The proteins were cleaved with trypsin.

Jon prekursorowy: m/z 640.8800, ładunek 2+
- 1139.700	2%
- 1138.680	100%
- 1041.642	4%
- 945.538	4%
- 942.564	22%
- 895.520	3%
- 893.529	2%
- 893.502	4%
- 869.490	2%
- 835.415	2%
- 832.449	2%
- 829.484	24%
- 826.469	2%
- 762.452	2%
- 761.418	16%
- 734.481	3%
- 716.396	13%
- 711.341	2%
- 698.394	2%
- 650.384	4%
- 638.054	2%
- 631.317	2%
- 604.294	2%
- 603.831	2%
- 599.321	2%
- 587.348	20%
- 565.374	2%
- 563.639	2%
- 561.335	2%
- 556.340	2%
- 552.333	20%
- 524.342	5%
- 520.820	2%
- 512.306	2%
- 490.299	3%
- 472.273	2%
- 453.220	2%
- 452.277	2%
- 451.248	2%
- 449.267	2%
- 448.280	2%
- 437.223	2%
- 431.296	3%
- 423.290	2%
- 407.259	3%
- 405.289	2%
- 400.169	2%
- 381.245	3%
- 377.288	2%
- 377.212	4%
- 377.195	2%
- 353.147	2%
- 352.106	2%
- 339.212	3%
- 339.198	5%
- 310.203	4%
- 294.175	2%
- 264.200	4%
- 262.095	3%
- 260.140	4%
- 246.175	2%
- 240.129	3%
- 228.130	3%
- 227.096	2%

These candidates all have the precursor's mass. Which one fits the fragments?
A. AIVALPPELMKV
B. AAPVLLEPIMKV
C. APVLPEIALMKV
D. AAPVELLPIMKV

AAPVLLEPIMKV, choice B.

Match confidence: very strong
Ion assignments: 240.129 = b(3), 246.175 = y(2), 260.140 = int(MK), 339.198 = b(4), 377.212 = y(3), 381.245 = int(APVL), 423.290 = int(PVLL), 452.277 = b(5), 490.299 = y(4), 512.306 = y(9)-H2O++, 552.333 = int(PVLLE), 561.335 = y(10)-NH3++, 565.374 = b(6), 587.348 = y(5), 698.394 = y(6)-H2O, 716.396 = y(6), 829.484 = y(7), 942.564 = y(8), 1041.642 = y(9), 1138.680 = y(10)